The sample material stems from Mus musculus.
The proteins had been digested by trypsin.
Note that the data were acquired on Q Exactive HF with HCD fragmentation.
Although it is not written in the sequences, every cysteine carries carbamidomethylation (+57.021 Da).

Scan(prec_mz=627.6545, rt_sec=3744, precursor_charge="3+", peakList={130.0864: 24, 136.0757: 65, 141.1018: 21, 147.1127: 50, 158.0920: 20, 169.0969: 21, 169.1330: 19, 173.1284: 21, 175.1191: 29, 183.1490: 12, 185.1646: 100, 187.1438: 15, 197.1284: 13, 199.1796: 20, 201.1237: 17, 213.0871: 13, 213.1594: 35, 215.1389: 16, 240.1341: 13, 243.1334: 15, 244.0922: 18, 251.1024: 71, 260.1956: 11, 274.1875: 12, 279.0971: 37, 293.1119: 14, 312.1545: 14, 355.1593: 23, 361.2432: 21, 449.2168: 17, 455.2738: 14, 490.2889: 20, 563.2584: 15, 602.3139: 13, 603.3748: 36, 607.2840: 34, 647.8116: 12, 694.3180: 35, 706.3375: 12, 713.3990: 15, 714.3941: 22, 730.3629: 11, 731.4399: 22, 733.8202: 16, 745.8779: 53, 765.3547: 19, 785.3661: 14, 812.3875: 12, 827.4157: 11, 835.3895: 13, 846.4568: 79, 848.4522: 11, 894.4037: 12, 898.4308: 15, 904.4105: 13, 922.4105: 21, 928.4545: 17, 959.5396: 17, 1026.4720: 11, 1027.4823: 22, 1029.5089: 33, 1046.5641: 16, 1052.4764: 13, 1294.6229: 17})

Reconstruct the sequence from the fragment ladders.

For precursor m/z 627.6545 and charge 3+: neutral mass 1879.942 Da.

y series, reading in from the C-terminus, initial value water plus a proton (19.018):
y1 147.1127: +128.0949 = K
y2 260.1956: +113.0829 = L/I
y3 361.2432: +101.0476 = T
y4 490.2889: +129.0457 = E
y5 603.3748: +113.0859 = L/I
y6 731.4399: +128.0651 = Q
y7 846.4568: +115.0169 = D
y8 959.5396: +113.0828 = L/I
y9 1046.5641: +87.0245 = S
Final y -> MH+: 834.38 = a gap of unknown composition

b ladder (N-terminus first), start = proton (1.007):
b? 706.3375: +705.3302 = a gap of unknown composition
b? 835.3895: +129.0520 = E
b? 922.4105: +87.0210 = S

Putting the steps together: [gap 705.3302]ESLDQLETLK. This is not a full sequence. L stands for leucine or isoleucine, which have the same mass.

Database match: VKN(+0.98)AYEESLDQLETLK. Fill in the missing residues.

Gap 705.3302 -> VKN(+0.98)AYE (705.333)
The whole peptide comes to 1879.941 Da, against 1879.942 measured.

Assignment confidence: 95%
Matched peaks: 130.0864 is y1-NH3+, 136.0757 is Y immonium, 147.1127 is y1+, 260.1956 is y2+, 361.2432 is y3+, 490.2889 is y4+, 603.3748 is y5+, 706.3375 is b6+, 714.3941 is y6-NH3+, 731.4399 is y6+, 835.3895 is b7+, 846.4568 is y7+, 904.4105 is b8-H2O+, 922.4105 is b8+, 959.5396 is y8+, 1046.5641 is y9+